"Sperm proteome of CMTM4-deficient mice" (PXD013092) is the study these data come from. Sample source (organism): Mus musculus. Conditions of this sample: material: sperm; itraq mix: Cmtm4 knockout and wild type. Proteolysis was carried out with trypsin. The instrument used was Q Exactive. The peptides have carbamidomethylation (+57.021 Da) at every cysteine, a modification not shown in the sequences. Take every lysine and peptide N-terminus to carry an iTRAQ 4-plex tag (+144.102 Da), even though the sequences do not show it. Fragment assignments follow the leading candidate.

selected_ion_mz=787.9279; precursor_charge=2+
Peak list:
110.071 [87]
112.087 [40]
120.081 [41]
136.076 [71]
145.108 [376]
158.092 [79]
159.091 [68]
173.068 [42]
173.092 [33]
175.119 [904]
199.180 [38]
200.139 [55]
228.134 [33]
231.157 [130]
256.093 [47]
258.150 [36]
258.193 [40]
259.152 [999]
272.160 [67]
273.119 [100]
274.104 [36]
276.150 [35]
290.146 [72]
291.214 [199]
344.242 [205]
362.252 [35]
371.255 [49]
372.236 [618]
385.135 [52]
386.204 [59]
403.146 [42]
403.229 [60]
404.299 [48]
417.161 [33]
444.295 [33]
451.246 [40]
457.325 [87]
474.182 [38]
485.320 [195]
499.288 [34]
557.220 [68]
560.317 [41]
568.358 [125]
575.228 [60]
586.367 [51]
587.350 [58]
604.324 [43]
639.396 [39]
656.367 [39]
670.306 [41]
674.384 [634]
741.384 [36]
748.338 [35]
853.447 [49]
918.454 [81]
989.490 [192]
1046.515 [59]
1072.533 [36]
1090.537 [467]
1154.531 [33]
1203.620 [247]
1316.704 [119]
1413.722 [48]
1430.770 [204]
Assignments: y1 = 175.119; y2 = 290.146; y3 = 403.229; y5 = 587.350; y6 = 674.384; y8 = 918.454; y9 = 989.490; y10 = 1090.537; y11 = 1203.620; y12 = 1316.704; b1 = 259.152; b2 = 372.236; b3 = 485.320; b4 = 586.367; y1-NH3 = 158.092; y2-NH3 = 273.119; y3-NH3 = 386.204; y4-NH3 = 499.288; y6-H2O = 656.367; y10-H2O = 1072.533; b4-H2O = 568.358; b5-H2O = 639.396; a1 = 231.157; a2 = 344.242; a3 = 457.325; int TA = 173.092; int DSA-H2O = 256.093; int SAI = 272.160; int DSA = 274.104; int AEDS = 403.146; int TAED = 417.161; imm(R-NH3) = 112.087; intact tag = 145.108
Candidate sequences:
- NIITAEDSAIIDR | 99%
Mods: only the fixed ones
Formula: C64[13C]3H115N18[15N]O24
Precursor error: -1.3 ppm
Backbone bonds with an ion: 10 of 12
Taxon: Mus musculus